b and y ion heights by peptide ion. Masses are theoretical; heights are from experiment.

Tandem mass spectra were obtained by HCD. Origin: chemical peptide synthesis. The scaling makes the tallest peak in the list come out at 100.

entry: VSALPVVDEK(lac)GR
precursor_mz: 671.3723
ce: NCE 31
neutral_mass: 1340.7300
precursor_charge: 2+
peak_list:
  175.119: 15  # y1
  187.108: 10  # b2
  258.145: 51  # b3
  371.229: 8  # b4
  432.257: 4  # y3
  468.282: 1  # b5
  486.261: 26  # y8(2+)
  542.803: 3  # y9(2+)
  561.299: 7  # y4
  567.350: 1  # b6
  584.316: 1  # b11(2+)
  676.326: 4  # y5
  775.394: 15  # y6
  874.463: 6  # y7
  971.516: 100  # y8
  1084.600: 3  # y9
  1155.637: 1  # y10
  1167.626: 1  # b11

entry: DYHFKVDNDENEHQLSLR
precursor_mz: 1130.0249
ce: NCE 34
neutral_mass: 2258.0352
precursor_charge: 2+
peak_list:
  175.119: 16  # y1
  288.203: 21  # y2
  375.235: 16  # y3
  416.156: 100  # b3
  488.319: 9  # y4
  563.225: 15  # b4
  616.378: 6  # y5
  677.821: 7  # y11(2+)
  691.320: 9  # b5
  753.437: 18  # y6
  790.388: 8  # b6
  990.980: 5  # y16(2+)
  996.522: 12  # y8
  1125.565: 23  # y9
  1240.592: 6  # y10
  1354.635: 19  # y11
  1469.661: 30  # y12
  1568.730: 28  # y13
  1696.825: 17  # y14
  1843.893: 11  # y15

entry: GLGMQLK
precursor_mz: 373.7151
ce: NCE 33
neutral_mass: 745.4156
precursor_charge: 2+
peak_list:
  147.113: 100  # y1
  171.113: 19  # b2
  260.197: 59  # y2
  388.255: 6  # y3
  519.296: 9  # y4
  576.317: 58  # y5

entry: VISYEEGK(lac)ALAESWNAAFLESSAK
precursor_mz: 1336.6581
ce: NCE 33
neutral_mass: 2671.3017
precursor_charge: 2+
peak_list:
  147.113: 26  # y1
  213.160: 41  # b2
  218.150: 21  # y2
  300.192: 31  # b3
  305.182: 31  # y3
  392.214: 84  # y4
  521.257: 68  # y5
  592.298: 10  # b5
  634.341: 96  # y6
  721.340: 8  # b6
  778.362: 12  # b7
  781.409: 100  # y7
  852.446: 70  # y8
  923.483: 56  # y9
  978.478: 18  # b8
  1037.526: 47  # y10
  1049.515: 17  # b9
  1223.605: 34  # y11
  1310.638: 74  # y12
  1439.680: 68  # y13
  1510.717: 76  # y14
  1623.801: 43  # y15
  1694.838: 43  # y16
  1951.976: 12  # y18

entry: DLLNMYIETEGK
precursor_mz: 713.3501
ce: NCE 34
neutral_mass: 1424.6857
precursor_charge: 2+
peak_list:
  147.113: 9  # y1
  204.134: 30  # y2
  229.118: 100  # b2
  333.177: 20  # y3
  342.202: 19  # b3
  434.225: 47  # y4
  456.245: 9  # b4
  563.267: 45  # y5
  587.286: 8  # b5
  676.351: 50  # y6
  839.415: 69  # y7
  970.455: 37  # y8
  1084.498: 57  # y9
  1197.582: 17  # y10

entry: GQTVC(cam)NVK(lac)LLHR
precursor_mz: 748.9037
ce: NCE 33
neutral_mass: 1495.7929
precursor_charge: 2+
peak_list:
  175.119: 100  # y1
  186.087: 23  # b2
  287.135: 20  # b3
  312.178: 16  # y2
  425.262: 17  # y3
  538.346: 19  # y4
  738.462: 30  # y5
  951.573: 16  # y7
  1072.546: 18  # b9

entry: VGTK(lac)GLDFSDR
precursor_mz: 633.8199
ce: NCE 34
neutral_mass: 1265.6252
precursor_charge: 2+
peak_list:
  157.097: 9  # b2
  175.119: 27  # y1
  258.145: 9  # b3
  290.146: 3  # y2
  377.178: 7  # y3
  458.261: 1  # b4
  505.251: 9  # y8(2+)
  524.246: 33  # y4
  546.764: 3  # b10(2+)
  555.775: 2  # y9(2+)
  639.273: 26  # y5
  752.357: 17  # y6
  809.379: 100  # y7
  1009.495: 24  # y8
  1092.521: 1  # b10
  1110.543: 6  # y9
  1167.564: 16  # y10

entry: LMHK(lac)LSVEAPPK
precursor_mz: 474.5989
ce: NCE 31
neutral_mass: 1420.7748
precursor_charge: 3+
peak_list:
  147.113: 35  # y1
  171.113: 32  # y3(2+)
  206.631: 1  # y4(2+)
  244.166: 28  # y2
  291.657: 4  # b4(2+)
  320.687: 1  # y6(2+)
  341.218: 100  # y3
  348.199: 6  # b5(2+)
  382.191: 12  # b3
  391.715: 10  # b6(2+)
  412.255: 42  # y4
  441.249: 4  # b7(2+)
  505.771: 1  # b8(2+)
  520.803: 1  # y9(2+)
  541.289: 29  # b9(2+)
  541.298: 29  # y5
  582.307: 18  # b4
  589.332: 15  # y10(2+)
  638.342: 2  # b11(2+)
  640.366: 13  # y6
  654.853: 3  # y11(2+)
  695.391: 14  # b5
  727.398: 14  # y7
  782.423: 18  # b6
  840.483: 1  # y8
  881.491: 1  # b7
  1040.599: 1  # y9

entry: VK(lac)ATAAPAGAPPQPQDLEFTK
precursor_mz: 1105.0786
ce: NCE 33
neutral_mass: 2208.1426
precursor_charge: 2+
peak_list:
  147.113: 4  # y1
  248.160: 2  # y2
  300.192: 22  # b2
  371.229: 15  # b3
  395.229: 3  # y3
  472.277: 4  # b4
  524.271: 4  # y4
  543.314: 7  # b5
  614.351: 8  # b6
  637.356: 5  # y5
  650.333: 8  # y11(2+)
  752.383: 3  # y6
  798.407: 2  # y15(2+)
  839.462: 4  # b9
  910.499: 3  # b10
  977.494: 41  # y8
  1104.605: 12  # b12
  1202.605: 13  # y10
  1299.658: 100  # y11
  1370.695: 4  # y12
  1427.717: 8  # y13
  1498.754: 3  # y14
  1595.806: 41  # y15
  1666.844: 6  # y16
  1737.881: 1  # y17
  1838.928: 1  # y18